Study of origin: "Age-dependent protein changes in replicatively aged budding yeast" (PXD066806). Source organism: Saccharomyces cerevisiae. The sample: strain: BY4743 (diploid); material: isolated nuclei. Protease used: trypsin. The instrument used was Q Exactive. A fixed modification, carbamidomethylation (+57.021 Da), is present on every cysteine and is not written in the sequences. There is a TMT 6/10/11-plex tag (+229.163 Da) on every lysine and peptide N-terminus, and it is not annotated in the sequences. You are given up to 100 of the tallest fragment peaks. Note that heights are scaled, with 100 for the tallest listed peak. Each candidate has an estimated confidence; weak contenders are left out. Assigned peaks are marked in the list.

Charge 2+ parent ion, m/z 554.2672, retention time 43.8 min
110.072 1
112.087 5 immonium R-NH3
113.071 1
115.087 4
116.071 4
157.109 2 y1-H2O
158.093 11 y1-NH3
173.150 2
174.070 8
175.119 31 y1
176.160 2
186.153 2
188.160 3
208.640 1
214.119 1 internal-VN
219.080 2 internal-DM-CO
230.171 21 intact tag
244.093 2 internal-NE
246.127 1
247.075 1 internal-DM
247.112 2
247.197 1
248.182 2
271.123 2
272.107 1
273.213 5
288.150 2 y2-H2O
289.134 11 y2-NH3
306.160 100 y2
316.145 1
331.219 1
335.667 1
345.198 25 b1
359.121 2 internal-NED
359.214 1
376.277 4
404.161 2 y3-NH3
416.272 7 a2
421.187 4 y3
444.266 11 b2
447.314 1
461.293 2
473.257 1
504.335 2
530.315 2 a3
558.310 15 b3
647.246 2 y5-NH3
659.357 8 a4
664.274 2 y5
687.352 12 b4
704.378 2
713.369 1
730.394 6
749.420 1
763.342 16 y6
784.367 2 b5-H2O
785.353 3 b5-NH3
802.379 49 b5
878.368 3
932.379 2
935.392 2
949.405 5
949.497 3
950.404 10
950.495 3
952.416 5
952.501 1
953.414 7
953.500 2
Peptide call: DVNEDMR
How sure: 99%
Next best: n/a
Precursor error: -2.8 ppm
Intensity explained: 76%
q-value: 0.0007